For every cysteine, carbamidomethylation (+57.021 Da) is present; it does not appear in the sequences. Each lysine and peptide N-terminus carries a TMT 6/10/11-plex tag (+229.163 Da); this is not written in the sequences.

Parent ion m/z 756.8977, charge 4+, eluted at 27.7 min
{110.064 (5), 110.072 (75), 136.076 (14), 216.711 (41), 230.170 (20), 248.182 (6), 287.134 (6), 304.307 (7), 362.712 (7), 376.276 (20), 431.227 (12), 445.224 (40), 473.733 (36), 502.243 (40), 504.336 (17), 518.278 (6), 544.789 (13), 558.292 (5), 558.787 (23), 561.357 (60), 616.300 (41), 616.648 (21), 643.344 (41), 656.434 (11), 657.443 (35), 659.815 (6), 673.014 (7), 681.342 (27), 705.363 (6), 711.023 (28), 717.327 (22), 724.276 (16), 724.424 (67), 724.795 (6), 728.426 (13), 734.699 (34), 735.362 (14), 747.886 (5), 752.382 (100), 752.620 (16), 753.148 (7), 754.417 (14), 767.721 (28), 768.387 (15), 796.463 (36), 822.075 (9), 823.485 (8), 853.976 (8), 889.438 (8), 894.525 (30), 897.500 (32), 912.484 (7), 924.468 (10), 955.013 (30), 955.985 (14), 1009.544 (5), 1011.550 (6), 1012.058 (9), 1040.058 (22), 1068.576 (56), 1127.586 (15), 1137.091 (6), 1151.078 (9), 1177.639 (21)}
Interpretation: NSSYAHGGLDSN(+0.98)GKPADAVYGQK
How sure: secure, 99%
Modifications: deamidation on N12
Elemental formula: C123[13C]12H209N32[15N]3O43
Theoretical neutral mass: 3023.5557 Da
Precursor error: +2.0 ppm
Intensity explained: 76%
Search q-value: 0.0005
From protein: Ras GTPase-activating protein-binding protein 1 (G3bp1, D3ZYS7)
Protein positions: 37-59
Protein's organism: Rattus norvegicus
Residues the ladder does not order: N1-S3, G13-K14, P15-A16
Identified fragments:
H immonium: 110.072
Y immonium: 136.076
cleaved tag: 230.170
y4(2+): 362.712
y1: 376.276
b6(2+): 445.224
b7(2+): 473.733
b8(2+): 502.243
y2: 504.336
b3: 518.278
b9(2+): 558.787
y3: 561.357
b10(2+): 616.300
b14(3+): 616.648
b11(2+): 659.815
b4: 681.342
b17(3+): 711.023
b12(2+): 717.327
y4: 724.424
b18(3+): 734.699
b5-NH3: 735.362
b5: 752.382
b19(3+): 767.721
y11(2+): 796.463
b20(3+): 822.075
y5: 823.485
y12(2+): 853.976
b6: 889.438
y6: 894.525
y13(2+): 897.500
b14(2+): 924.468
y14(2+): 955.013
y7: 1009.544
y15(2+): 1011.550
y15(2+) iso1: 1012.058
y16(2+): 1040.058
y17(2+): 1068.576
y18(2+): 1137.091
b19(2+): 1151.078
y9: 1177.639

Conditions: Biological source: Rattus norvegicus. Recorded for this sample: material: adenohypophysis; multiplexed conditions: negative control and GnRH (gonadorelin) treated. The protease used was trypsin. How were the spectra acquired? On Q Exactive HF, using HCD.